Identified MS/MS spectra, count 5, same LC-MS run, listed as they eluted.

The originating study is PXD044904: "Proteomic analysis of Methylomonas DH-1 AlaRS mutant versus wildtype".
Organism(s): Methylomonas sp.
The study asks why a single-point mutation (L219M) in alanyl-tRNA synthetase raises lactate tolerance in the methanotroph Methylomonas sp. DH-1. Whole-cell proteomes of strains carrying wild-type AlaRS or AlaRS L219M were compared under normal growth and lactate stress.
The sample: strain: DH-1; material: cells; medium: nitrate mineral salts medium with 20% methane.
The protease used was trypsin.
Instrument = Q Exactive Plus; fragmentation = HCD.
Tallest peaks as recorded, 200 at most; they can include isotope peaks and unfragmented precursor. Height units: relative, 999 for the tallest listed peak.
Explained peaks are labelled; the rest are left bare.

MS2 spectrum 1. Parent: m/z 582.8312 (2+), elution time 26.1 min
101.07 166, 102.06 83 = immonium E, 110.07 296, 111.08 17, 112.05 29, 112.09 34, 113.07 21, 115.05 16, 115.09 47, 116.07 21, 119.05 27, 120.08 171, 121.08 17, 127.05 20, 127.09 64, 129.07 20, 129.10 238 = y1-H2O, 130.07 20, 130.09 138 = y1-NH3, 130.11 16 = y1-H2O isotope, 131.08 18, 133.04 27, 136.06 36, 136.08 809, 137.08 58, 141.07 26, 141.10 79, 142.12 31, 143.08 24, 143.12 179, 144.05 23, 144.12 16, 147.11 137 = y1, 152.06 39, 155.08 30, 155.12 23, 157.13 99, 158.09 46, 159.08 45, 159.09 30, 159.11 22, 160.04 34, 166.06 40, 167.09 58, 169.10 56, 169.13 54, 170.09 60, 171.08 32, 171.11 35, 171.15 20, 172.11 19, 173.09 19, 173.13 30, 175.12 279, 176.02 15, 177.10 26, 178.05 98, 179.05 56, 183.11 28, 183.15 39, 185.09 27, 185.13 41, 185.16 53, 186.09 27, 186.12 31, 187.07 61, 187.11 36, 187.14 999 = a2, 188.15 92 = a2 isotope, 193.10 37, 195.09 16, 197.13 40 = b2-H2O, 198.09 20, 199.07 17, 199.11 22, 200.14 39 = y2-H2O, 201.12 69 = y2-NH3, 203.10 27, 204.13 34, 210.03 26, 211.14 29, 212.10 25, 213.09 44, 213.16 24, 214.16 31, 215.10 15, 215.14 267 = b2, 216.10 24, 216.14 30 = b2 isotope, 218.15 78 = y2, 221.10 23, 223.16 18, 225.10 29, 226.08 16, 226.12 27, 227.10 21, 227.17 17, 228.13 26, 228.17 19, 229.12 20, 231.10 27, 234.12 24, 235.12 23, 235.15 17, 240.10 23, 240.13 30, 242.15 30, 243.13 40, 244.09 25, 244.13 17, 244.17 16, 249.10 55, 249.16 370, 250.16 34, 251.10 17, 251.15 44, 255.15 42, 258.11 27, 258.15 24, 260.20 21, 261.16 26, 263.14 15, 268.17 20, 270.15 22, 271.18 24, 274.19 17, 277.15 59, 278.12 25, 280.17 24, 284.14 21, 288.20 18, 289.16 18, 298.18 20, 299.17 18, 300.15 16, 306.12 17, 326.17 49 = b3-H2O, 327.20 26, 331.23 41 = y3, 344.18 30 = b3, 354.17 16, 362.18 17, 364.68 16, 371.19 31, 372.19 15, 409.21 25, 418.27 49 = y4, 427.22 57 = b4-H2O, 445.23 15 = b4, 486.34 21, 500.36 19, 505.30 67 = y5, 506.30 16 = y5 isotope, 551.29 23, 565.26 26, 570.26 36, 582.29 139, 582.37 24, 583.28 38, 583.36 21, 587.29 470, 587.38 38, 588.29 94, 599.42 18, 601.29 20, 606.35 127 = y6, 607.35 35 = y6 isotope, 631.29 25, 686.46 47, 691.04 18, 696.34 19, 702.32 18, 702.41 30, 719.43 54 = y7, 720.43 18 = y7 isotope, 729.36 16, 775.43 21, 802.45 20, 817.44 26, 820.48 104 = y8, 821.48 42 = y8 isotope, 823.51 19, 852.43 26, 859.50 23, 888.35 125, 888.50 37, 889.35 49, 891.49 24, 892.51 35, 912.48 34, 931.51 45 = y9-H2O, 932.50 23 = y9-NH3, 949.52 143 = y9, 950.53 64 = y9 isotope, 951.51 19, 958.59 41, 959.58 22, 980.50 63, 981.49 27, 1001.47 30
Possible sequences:
1. TLETLTSSLAK picked at isotope +1, 0.99

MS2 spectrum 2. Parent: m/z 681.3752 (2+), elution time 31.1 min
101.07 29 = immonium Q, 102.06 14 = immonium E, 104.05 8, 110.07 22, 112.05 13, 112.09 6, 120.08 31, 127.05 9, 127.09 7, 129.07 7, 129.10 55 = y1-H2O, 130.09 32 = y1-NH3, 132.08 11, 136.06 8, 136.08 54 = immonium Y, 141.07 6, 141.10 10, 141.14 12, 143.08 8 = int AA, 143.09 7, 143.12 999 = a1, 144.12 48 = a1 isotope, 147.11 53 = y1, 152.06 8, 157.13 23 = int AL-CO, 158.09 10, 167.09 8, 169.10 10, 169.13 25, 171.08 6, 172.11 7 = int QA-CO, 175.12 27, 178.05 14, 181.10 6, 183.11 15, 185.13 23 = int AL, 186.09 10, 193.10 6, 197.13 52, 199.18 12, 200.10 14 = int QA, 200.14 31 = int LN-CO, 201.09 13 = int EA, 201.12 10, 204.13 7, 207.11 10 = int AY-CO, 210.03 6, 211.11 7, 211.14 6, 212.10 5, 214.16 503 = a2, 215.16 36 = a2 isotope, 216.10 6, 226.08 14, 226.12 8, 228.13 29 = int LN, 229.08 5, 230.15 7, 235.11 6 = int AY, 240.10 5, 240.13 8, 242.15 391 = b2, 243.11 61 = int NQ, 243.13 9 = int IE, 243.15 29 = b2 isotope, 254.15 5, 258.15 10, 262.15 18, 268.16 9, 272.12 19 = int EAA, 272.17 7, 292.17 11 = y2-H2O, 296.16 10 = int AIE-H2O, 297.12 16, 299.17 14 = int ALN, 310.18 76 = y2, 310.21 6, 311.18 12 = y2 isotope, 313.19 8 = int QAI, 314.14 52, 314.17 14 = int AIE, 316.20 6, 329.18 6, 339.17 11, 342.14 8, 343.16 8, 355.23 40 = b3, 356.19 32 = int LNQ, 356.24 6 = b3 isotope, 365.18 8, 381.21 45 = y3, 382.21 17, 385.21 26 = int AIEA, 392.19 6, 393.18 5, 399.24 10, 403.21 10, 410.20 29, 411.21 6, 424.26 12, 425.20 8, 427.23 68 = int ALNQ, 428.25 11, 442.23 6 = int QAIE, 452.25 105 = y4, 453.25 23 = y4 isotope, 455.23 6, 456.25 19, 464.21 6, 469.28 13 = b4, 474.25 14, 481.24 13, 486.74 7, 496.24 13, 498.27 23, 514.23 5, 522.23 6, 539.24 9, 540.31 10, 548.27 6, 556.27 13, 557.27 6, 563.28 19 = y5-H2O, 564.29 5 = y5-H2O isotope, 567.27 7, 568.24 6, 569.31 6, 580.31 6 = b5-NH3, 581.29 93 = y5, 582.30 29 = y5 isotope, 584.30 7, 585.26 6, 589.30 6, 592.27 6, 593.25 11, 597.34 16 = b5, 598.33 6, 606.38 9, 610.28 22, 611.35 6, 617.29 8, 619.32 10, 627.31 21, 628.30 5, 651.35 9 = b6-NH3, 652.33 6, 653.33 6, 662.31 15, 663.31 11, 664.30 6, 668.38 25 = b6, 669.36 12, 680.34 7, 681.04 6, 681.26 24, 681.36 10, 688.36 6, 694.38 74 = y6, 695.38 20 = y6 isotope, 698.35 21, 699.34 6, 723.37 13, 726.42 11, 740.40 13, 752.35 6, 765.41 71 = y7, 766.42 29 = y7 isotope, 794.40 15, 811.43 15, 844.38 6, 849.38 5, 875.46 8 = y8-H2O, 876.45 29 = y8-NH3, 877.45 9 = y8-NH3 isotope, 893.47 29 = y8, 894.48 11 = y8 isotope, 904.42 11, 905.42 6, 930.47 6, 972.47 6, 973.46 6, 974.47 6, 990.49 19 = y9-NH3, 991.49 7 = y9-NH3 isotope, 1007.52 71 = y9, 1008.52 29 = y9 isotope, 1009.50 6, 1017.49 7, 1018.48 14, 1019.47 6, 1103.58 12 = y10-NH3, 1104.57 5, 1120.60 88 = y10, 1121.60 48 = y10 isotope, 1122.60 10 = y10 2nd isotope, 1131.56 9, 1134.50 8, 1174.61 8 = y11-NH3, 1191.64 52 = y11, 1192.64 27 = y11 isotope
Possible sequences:
1. (+57.02)-IALNQAIEAAYK, 0.90

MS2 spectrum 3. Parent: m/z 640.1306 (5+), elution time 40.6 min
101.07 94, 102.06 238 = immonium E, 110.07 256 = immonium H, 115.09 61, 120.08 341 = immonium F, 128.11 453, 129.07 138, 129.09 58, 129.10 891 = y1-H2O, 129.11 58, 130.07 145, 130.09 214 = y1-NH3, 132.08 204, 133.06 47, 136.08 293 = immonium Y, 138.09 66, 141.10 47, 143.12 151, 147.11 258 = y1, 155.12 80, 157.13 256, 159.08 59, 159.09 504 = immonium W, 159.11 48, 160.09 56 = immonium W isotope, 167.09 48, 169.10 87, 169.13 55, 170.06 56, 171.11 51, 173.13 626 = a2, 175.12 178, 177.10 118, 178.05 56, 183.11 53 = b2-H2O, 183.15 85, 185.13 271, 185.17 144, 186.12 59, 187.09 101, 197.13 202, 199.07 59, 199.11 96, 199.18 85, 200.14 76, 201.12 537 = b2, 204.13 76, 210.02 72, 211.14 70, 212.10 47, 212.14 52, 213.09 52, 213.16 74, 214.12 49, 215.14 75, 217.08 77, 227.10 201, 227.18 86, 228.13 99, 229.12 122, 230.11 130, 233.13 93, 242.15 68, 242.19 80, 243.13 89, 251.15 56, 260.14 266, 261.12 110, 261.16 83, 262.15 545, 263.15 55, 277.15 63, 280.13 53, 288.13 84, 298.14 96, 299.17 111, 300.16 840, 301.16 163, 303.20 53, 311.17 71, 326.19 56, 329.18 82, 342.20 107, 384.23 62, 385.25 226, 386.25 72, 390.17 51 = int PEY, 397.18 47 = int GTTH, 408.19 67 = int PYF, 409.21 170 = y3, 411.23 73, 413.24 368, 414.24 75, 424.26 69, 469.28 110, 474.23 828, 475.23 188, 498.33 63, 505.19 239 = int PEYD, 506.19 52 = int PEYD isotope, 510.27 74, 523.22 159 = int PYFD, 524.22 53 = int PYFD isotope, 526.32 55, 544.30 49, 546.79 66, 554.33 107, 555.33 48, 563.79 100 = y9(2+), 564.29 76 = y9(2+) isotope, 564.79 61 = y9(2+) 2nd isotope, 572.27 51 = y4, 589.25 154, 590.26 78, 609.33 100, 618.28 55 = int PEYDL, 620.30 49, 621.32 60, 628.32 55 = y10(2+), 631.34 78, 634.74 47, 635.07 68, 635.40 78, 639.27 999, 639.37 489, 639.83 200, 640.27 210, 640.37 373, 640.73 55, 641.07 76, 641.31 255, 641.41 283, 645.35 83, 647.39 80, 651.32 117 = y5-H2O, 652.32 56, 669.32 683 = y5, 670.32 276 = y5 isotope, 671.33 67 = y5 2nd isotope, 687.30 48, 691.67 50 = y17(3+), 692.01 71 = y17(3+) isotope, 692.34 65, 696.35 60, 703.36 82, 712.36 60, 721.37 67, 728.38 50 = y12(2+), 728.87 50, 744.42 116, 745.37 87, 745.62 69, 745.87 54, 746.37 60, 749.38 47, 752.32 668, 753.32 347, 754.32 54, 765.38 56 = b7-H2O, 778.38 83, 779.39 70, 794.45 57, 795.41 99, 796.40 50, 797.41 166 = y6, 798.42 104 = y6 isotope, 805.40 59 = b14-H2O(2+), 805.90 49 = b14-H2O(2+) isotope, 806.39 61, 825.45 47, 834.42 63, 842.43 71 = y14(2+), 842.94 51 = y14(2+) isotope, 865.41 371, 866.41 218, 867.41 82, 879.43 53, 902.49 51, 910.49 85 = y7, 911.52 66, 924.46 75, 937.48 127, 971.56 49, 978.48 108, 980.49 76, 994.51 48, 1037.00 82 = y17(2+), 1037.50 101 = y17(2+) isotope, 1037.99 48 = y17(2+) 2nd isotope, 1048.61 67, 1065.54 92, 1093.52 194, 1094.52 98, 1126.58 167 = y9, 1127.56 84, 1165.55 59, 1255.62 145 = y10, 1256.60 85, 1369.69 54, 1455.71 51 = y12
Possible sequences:
1. VTWGTTHIVKPEYDLSIESELKPYFDK picked at isotope +1, 0.90

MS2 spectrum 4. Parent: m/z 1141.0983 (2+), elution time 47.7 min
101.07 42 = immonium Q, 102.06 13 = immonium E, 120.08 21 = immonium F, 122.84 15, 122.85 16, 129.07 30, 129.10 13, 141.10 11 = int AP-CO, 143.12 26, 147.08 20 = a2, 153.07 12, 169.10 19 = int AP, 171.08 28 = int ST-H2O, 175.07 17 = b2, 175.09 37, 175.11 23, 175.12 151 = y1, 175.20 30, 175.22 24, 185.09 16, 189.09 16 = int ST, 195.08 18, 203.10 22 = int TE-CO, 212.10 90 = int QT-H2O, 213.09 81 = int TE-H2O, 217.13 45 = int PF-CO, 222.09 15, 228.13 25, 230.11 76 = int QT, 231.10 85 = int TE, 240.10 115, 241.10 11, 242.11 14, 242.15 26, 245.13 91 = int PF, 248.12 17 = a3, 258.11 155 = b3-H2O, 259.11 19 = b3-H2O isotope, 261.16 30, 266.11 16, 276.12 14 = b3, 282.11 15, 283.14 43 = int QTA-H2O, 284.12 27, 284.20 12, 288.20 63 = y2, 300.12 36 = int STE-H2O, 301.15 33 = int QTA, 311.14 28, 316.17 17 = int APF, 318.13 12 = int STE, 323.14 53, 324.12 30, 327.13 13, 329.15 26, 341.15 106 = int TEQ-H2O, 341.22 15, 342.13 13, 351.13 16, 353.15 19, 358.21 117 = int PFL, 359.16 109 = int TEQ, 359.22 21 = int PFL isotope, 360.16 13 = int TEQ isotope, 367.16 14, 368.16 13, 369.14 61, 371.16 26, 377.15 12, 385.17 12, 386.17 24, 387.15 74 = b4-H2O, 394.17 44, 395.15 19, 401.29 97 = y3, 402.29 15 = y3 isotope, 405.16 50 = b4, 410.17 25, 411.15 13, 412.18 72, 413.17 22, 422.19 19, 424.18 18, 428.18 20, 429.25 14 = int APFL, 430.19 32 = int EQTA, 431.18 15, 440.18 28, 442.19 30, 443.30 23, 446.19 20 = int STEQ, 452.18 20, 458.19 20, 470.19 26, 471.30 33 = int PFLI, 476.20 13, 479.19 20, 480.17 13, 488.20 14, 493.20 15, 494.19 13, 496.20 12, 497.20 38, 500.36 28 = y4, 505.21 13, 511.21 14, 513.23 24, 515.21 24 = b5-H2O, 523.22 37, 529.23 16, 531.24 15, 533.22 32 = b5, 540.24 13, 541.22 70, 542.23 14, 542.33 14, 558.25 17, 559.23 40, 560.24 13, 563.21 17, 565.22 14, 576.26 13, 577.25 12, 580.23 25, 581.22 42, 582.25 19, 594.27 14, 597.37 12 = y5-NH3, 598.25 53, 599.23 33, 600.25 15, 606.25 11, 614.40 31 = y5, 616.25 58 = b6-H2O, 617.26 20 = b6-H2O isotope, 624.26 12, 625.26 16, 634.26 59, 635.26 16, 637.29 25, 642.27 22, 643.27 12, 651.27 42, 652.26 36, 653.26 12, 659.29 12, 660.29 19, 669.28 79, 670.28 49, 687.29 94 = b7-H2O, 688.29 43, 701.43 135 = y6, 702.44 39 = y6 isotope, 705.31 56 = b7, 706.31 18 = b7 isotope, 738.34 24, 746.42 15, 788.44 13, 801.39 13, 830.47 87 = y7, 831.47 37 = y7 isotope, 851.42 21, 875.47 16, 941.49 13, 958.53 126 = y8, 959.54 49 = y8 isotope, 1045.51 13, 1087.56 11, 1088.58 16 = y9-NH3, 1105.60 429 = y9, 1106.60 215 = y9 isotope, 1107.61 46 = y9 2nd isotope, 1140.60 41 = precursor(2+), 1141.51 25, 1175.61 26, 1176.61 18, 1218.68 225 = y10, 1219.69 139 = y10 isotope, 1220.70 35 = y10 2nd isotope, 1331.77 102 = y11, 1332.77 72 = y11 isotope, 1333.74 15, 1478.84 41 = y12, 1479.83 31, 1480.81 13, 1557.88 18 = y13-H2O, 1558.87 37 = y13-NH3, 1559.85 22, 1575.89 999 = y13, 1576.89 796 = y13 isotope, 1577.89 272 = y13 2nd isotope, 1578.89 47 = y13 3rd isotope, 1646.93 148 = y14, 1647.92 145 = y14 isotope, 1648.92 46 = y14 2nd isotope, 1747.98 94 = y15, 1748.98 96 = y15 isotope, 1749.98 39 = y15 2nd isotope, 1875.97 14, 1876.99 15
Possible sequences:
1. SSTEQTAPFLIFQESNVIIR picked at isotope +1, 0.99

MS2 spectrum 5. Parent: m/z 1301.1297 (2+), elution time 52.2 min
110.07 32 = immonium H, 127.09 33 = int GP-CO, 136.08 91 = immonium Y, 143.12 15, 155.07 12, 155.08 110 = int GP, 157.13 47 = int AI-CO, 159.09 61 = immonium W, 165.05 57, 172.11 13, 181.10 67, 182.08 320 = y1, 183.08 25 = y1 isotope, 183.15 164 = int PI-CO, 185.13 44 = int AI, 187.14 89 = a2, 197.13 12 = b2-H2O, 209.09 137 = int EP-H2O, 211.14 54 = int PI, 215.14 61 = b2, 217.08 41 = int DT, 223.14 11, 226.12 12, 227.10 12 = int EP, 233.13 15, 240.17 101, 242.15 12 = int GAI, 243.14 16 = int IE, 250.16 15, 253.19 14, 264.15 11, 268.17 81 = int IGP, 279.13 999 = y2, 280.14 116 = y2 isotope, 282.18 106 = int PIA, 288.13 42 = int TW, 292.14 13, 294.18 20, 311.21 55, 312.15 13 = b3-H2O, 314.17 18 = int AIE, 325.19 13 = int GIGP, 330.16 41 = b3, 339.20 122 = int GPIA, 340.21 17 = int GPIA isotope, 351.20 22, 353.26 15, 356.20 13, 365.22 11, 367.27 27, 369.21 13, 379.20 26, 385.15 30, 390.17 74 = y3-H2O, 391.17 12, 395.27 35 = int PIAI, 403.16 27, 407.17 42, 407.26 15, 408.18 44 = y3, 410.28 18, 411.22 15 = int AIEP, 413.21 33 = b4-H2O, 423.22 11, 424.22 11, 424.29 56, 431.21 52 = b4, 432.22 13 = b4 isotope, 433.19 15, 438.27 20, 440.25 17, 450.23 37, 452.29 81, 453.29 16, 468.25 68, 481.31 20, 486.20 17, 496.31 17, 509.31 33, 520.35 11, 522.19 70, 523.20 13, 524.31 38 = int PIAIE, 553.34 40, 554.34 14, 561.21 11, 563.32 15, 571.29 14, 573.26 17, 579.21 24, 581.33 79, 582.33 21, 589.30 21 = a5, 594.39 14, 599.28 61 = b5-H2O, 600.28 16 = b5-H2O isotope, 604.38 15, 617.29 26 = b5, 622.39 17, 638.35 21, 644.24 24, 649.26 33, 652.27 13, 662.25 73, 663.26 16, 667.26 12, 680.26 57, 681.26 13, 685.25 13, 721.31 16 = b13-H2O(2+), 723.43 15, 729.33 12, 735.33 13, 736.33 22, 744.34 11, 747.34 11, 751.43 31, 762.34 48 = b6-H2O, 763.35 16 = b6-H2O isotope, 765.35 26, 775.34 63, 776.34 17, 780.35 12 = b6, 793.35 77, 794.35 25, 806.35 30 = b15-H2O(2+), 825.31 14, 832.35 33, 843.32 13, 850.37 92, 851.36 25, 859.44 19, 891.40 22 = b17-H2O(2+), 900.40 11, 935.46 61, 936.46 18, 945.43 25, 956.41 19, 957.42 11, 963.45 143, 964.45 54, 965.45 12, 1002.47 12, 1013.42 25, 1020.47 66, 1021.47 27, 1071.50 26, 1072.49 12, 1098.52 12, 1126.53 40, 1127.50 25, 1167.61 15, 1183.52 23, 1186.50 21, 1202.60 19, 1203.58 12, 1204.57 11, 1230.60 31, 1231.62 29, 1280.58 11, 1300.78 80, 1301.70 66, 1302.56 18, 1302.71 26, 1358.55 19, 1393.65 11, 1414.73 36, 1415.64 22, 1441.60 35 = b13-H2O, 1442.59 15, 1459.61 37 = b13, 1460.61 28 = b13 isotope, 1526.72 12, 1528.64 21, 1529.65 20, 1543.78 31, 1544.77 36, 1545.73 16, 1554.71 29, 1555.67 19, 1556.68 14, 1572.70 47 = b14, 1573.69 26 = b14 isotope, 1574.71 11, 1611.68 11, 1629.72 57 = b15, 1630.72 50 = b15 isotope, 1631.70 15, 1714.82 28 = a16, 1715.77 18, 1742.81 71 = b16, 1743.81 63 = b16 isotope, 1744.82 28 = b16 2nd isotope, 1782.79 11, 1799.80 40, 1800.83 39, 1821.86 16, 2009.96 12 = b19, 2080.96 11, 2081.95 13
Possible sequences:
1. TIDTWYPSHDDGAIGIGPIAIEPY, 0.99